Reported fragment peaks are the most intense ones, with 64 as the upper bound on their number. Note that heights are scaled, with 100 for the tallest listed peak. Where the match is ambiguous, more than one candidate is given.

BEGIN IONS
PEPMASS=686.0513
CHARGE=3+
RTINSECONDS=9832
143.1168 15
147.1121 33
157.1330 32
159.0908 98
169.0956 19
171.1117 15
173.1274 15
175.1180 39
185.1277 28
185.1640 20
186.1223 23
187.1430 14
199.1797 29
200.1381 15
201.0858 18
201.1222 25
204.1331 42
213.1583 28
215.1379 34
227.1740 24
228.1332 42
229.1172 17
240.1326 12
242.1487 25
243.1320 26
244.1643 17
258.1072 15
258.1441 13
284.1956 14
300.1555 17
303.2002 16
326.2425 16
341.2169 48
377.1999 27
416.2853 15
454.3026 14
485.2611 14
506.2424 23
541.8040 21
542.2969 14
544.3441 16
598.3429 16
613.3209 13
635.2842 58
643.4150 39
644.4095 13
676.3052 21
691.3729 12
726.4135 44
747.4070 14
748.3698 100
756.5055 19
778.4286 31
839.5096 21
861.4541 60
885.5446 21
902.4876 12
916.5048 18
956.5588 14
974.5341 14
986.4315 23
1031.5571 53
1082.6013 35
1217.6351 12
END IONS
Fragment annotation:
- 143.1168: int GL-CO
- 147.1121: y1
- 157.1330: a2
- 159.0908: imm. W
- 171.1117: int GL
- 185.1277: b2
- 199.1797: int LL-CO
- 201.1222: int DL-CO
- 215.1379: int IE-CO
- 227.1740: int LL
- 229.1172: int DL
- 242.1487: int QL
- 243.1320: int IE
- 258.1441: y2-H2O
- 284.1956: int GLL
- 300.1555: b3
- 377.1999: y3
- 485.2611: int LIEE
- 506.2424: y4
- 541.8040: b9^2+
- 598.3429: b10^2+
- 635.2842: y5
- 726.4135: b6
- 748.3698: y6
- 861.4541: y7
- 974.5341: y8
- 1031.5571: y9
- 1082.6013: b9
- 1217.6351: y10
Sequence: LADLK(cam)QLWGLLIEETEK [about even]; (cam)-LADLKQLWGLLIEETEK [less likely]
Observed mass: 2055.132 Da

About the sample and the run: The sample originates from Mus musculus. Digested with trypsin. Setup: Q Exactive Plus, HCD.